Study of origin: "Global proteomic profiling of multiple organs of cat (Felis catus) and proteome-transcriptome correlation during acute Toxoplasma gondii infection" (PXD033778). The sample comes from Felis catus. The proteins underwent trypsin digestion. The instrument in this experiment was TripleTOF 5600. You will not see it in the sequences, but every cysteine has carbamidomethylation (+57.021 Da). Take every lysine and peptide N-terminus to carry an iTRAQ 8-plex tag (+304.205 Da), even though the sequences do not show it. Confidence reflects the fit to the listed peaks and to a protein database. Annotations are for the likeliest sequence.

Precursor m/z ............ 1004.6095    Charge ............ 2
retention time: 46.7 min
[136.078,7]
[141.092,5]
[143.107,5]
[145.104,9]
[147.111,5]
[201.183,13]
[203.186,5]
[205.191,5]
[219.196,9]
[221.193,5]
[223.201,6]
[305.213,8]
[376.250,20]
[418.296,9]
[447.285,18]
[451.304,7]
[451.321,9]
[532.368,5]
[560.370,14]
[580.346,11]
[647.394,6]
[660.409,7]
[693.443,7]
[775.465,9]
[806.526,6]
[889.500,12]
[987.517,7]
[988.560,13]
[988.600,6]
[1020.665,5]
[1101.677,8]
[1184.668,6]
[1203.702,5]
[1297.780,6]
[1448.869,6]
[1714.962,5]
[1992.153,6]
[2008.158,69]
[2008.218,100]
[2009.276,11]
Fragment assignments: 451.321 is y1 +K | 693.443 is y3 +IE | 806.526 is y4 +L | 1020.665 is y6 +LT | 1448.869 is y11 | 376.250 is b1 +A | 447.285 is b2 +A | 560.370 is b3 +L | 647.394 is b4 +S | 775.465 is b6 +GA | 889.500 is b7 +N | 988.560 is b8 +V | 1101.677 is b9 +L | 1297.780 is b11-H2O | 532.368 is a3 | 2008.218 is parent | 305.213 is intact tag
Leading candidate: AALSGANVLTLIEK
Assignment confidence: near certain, 99%
PTMs: only the fixed ones
Chemical formula: C76[13C]14H158N22[15N]2O26
Precursor mass error: -7.2 ppm
Share of listed intensity explained: 53%
Taxon: Felis catus
Neutral mass: 2007.204 Da
Order not fixed by the main ion series: G5-A6, I12-E13